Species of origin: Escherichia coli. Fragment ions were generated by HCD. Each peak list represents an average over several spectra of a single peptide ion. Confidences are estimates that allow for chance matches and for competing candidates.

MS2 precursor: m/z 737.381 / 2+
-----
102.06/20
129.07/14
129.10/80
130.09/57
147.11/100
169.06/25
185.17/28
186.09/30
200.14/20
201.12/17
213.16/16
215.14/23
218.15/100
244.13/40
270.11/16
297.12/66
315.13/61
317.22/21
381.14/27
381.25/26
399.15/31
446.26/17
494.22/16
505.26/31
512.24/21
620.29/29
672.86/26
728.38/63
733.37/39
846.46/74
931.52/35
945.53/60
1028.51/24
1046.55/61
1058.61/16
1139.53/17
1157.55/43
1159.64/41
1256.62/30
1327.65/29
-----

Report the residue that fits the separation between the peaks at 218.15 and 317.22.
A gap of 99.07 fits valine (V), residue mass 99.07.

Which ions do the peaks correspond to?
147.11 y1 +K; 218.15 y2 +A; 317.22 y3 +V; 446.26 y4 +E; 931.52 y8; 1046.55 y9 +D; 1159.64 y10 +I; 672.86 y12^2+ +GQ; 315.13 b3 +EGQ; 1028.51 b9; 1157.55 b10 +E; 1256.62 b11 +V; 1327.65 b12 +A; 129.10 y1-H2O; 130.09 y1-NH3; 200.14 y2-H2O; 201.12 y2-NH3; 169.06 b2-H2O; 297.12 b3-H2O; 1139.53 b10-H2O; 102.06 a1; 728.38 precursor-H2O^2+; 186.09 internal-GQ; 215.14 internal-TL

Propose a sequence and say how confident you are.
EGQIDTLRDEVAK
Assignment confidence: 99%

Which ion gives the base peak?
What appears at m/z 218.15 is y2, namely the last 2 residues (AK), charge 1+.

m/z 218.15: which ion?
That peak, m/z 218.15, is y2: the last 2 residues (AK), charge 1+.

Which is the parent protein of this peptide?
Small ribosomal subunit protein uS13 (rpsM, P0A7S9), residues 50 to 62.